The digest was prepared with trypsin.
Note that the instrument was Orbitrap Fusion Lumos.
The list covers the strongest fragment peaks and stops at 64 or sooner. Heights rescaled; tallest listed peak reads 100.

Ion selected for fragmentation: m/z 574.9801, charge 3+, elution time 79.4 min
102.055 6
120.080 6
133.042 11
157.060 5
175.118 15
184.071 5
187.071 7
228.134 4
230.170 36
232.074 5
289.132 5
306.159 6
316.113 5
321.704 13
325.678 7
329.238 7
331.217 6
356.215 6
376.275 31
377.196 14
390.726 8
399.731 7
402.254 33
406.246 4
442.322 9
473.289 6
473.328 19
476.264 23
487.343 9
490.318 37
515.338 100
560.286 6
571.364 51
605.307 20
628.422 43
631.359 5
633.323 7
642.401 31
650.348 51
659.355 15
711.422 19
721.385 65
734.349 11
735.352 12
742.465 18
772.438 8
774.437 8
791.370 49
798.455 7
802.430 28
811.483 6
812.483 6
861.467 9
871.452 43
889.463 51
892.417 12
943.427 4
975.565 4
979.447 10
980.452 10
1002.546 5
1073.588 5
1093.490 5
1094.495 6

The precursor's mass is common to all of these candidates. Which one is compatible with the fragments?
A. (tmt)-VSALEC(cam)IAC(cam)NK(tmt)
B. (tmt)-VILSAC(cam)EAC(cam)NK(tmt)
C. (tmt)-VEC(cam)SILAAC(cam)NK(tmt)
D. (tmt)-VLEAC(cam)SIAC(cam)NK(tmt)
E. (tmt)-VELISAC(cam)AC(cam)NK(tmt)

Option D: (tmt)-VLEAC(cam)SIAC(cam)NK(tmt).

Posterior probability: 0.99
Fragment annotation:
ion	m/z
imm(E)	102.055
imm(C(cam))	133.042
intact tag	230.170
int AC(cam)	232.074
y3++	325.678
b1	329.238
y1	376.275
b2	442.322
y2-NH3	473.289
y2	490.318
b3	571.364
y3-NH3	633.323
b4	642.401
y3	650.348
y4	721.385
a5	774.437
b5	802.430
a6	861.467
b6-H2O	871.452
b6	889.463
b7	1002.546
b8	1073.588